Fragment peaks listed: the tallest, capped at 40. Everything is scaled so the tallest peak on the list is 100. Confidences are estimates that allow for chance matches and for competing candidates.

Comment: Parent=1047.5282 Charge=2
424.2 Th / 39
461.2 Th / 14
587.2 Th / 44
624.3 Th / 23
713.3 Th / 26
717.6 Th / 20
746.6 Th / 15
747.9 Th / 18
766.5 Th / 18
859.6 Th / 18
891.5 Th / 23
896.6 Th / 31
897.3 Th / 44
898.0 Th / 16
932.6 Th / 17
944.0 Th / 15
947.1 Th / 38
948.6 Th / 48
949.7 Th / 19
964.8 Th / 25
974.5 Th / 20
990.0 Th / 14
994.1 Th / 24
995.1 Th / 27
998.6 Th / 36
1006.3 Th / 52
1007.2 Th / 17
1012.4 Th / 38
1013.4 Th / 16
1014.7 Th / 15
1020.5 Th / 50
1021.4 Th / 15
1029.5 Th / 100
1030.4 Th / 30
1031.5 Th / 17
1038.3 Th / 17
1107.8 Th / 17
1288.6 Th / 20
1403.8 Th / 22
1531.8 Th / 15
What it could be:
  FSSQIKDEEGNPAFAIVNK - very likely
Formula: C93H144N24O31
Monoisotopic mass: 2093.0429 Da
Explained intensity: 12%
Bond coverage: 3 of 18
Measured neutral mass: 2093.042 Da
Stretches of unproven order: F1-I5, K6-D7, E8-N11, P12-K19
Annotated peaks: 766.5 = y14++ | 859.6 = y8+ | 974.5 = y18++ or b18++ | 1038.3 = prec-H2O++ | 1288.6 = y12+ | 1403.8 = y13+ or b13+ | 1531.8 = y14+

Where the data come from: Cleavage enzyme: trypsin. Precursor fragmentation: CID. Fragment masses are of low resolution, good to about 0.5 m/z.